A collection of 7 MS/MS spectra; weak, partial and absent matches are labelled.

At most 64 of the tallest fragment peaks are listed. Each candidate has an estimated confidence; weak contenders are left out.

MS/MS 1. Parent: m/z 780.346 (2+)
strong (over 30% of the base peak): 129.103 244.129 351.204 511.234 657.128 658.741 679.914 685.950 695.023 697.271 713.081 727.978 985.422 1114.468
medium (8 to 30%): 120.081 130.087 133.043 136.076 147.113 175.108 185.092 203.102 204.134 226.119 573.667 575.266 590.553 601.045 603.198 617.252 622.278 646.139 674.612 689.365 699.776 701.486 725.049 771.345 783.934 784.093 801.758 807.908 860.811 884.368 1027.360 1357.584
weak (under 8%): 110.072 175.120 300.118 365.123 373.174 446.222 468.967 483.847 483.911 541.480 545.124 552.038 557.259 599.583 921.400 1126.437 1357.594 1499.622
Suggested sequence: TTN(deam)KETNMQC(cam)FGK, probability 0.99
Formula: C63H102N18O24S2; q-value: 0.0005; Neutral mass: 1558.677 Da
Peak annotations: 120.08 = imm F | 129.10 = y1-H2O | 130.09 = y1-NH3 | 133.04 = imm C(cam) | 147.11 = y1 | 175.11 = a2 | 185.09 = b2-H2O | 203.10 = b2 | 204.13 = y2 | 300.12 = b3-H2O | 351.20 = y3 | 373.17 = internal-N(deam)KE | 446.22 = b4 | 511.23 = y4 | 557.26 = b5-H2O | 575.27 = b5 | 771.35 = p-H2O^2 | 884.37 = y7 | 921.40 = b8 | 985.42 = y8 | 1114.47 = y9 | 1357.58 = y11

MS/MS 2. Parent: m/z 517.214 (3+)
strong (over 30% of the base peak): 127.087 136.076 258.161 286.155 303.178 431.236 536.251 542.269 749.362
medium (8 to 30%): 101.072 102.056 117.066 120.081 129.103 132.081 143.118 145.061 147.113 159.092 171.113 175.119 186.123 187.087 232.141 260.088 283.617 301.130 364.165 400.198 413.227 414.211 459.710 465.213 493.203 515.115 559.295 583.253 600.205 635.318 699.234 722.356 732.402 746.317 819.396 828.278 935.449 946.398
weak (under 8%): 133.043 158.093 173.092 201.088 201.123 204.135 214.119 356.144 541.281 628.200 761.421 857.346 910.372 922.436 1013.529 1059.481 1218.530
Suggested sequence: SGDAC(cam)IAEYQQAGR, carrying an aluminium ion in place of three protons (+23.958 Da) at an undetermined site, probability 0.90
Neutral mass: 1548.620 Da
Peak annotations: 101.07 = imm Q | 102.06 = imm E | 117.07 = a2 | 133.04 = imm C(cam) | 136.08 = imm Y | 145.06 = b2 | 158.09 = y1-NH3 | 175.12 = y1 | 232.14 = y2 | 303.18 = y3 | 413.23 = y4-H2O | 414.21 = y4-NH3 | 431.24 = y4 | 515.12 = b5 | 542.27 = y5-NH3 | 559.30 = y5 | 600.21 = a6 | 628.20 = b6 | 699.23 = b7 | 722.36 = y6 | 828.28 = b8 | 922.44 = y8

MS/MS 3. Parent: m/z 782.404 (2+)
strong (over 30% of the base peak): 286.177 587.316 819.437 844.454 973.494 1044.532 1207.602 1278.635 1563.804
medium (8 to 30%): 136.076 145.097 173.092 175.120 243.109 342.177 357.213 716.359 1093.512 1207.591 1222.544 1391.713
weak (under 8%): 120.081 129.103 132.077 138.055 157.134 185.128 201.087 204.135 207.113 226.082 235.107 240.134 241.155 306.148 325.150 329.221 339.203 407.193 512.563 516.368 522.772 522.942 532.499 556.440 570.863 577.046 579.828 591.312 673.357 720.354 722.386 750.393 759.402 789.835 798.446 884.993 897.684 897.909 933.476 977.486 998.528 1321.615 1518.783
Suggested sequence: TAIAYAEKEPSS(fo)LR, probability 0.45; or TAIAYAEKEPS(fo)SLR, probability 0.45
Too few site-determining ions to place the modification firmly.
Neutral mass: 1562.793 Da
Peak annotations (first sequence): 136.08 = imm Y | 145.10 = a2 | 157.13 = internal-AI-CO | 173.09 = b2 | 175.12 = y1 | 185.13 = internal-AI | 201.09 = internal-AE | 207.11 = internal-AY-CO | 235.11 = internal-AY | 286.18 = b3 | 306.15 = internal-AYA | 329.22 = a4 | 339.20 = b4-H2O | 357.21 = b4 | 522.77 = y9^2 | 587.32 = y5 | 591.31 = b6 | 716.36 = y6 | 720.35 = b7 | 844.45 = y7 | 973.49 = y8 | 977.49 = b9 | 1044.53 = y9 | 1207.59 = y10 | 1278.64 = y11 | 1391.71 = y12 | 1563.80 = p

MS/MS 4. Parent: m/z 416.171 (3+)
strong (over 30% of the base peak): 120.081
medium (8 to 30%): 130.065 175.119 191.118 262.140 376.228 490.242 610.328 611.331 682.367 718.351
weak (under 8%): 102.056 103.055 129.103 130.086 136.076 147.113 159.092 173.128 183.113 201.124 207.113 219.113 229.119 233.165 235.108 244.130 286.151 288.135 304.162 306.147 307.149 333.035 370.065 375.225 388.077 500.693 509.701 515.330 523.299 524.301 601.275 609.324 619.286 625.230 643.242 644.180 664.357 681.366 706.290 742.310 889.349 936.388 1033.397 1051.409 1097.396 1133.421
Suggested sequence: LDEM(ox)VEWER with an aluminium ion in place of three protons (+23.958 Da) (unlocalised), probability 0.40
Neutral mass: 1245.491 Da
Peak annotations: 102.06 = imm E | 159.09 = imm W | 175.12 = y1 | 201.12 = a2 | 229.12 = b2 | 286.15 = y2-H2O | 304.16 = y2 | 490.24 = y3 | 500.69 = y7-H2O^2 | 509.70 = y7^2 | 625.23 = y4-H2O | 643.24 = y4 | 742.31 = y5 | 889.35 = y6 | 1133.42 = y8

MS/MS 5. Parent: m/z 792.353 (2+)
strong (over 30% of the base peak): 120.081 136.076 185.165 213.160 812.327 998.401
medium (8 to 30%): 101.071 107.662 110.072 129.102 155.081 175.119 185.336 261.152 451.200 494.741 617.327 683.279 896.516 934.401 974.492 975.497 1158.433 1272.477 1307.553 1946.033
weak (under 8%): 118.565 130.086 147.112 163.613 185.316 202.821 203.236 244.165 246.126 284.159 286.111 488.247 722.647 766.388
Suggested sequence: IVVNC(cam)WEM(ox)SE(me)MR, probability 0.45; or IVVNC(cam)WEMSE(me)M(ox)R, probability 0.40
Too few site-determining ions to place the modification firmly.
Neutral mass: 1582.691 Da
Peak annotations (first sequence): 175.12 = y1 | 185.17 = a2 | 213.16 = b2 | 683.28 = y5 | 812.33 = y6 | 934.40 = y7-CH4SO | 998.40 = y7 | 1158.43 = y8 | 1272.48 = y9 | 1307.55 = y10-CH4SO

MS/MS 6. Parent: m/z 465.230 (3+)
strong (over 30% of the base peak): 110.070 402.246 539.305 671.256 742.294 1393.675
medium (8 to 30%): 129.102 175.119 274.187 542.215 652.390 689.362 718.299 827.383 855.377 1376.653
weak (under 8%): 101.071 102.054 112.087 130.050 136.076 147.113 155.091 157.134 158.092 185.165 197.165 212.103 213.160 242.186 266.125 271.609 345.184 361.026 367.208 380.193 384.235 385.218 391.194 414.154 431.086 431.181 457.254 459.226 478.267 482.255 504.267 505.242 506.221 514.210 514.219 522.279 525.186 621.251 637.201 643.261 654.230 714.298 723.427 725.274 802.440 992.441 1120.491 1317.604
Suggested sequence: C(cam)NRQ(-nh3)EAIHQVR, probability 0.70
Neutral mass: 1392.668 Da
Peak annotations: 101.07 = imm Q | 102.05 = imm E | 110.07 = imm H | 112.09 = imm R-NH3 | 158.09 = y1-NH3 | 175.12 = y1 | 266.13 = internal-HQ | 271.61 = b4^2 | 274.19 = y2 | 384.24 = y3-H2O | 385.22 = y3-NH3 | 402.25 = y3 | 414.15 = b3-NH3 | 431.18 = b3 | 459.23 = p-H2O^3 | 482.26 = y8^2 | 514.22 = a4 | 522.28 = y4-NH3 | 525.19 = b4-NH3 | 539.31 = y4 | 542.22 = b4 | 643.26 = a5 | 652.39 = y5 | 654.23 = b5-NH3 | 671.26 = b5 | 714.30 = a6 | 723.43 = y6 | 725.27 = b6-NH3 | 742.29 = b6 | 827.38 = a7 | 855.38 = b7 | 992.44 = b8 | 1120.49 = b9 | 1393.68 = p

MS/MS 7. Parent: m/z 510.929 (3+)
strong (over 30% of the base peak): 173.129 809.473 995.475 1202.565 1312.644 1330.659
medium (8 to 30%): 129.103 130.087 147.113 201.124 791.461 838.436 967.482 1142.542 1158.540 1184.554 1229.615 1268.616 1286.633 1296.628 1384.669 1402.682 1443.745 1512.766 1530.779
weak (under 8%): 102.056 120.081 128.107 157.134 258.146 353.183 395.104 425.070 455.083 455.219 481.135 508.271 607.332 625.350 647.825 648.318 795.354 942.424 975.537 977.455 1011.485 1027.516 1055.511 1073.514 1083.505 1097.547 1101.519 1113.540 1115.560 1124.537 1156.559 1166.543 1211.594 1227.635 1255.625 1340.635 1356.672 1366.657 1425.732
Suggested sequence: SLTNSVLIEFLEK plus a calcium ion in place of two protons (+37.947 Da), site not determined, probability 0.90
Neutral mass: 1529.765 Da
Peak annotations: 102.06 = imm E | 120.08 = imm F | 129.10 = y1-H2O | 130.09 = y1-NH3 | 147.11 = y1 | 173.13 = a2 | 201.12 = b2 | 258.15 = y2-H2O | 967.48 = a9 | 977.46 = b9-H2O | 995.48 = b9 | 1097.55 = y9-H2O | 1115.56 = y9 | 1124.54 = b10-H2O | 1142.54 = b10 | 1211.59 = y10-H2O | 1227.64 = a11 | 1229.62 = y10 | 1255.63 = b11 | 1312.64 = y11-H2O | 1330.66 = y11 | 1356.67 = a12 | 1366.66 = b12-H2O | 1384.67 = b12 | 1425.73 = y12-H2O | 1443.75 = y12 | 1530.78 = p

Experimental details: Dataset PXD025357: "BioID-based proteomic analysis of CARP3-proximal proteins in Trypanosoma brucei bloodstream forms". Origin (species): Trypanosoma brucei. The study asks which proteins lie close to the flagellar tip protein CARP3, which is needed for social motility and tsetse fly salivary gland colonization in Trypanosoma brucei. Proteolysis was carried out with trypsin. Data were collected on Q Exactive. The software merged each recognised isotope cluster into one peak at charge 1.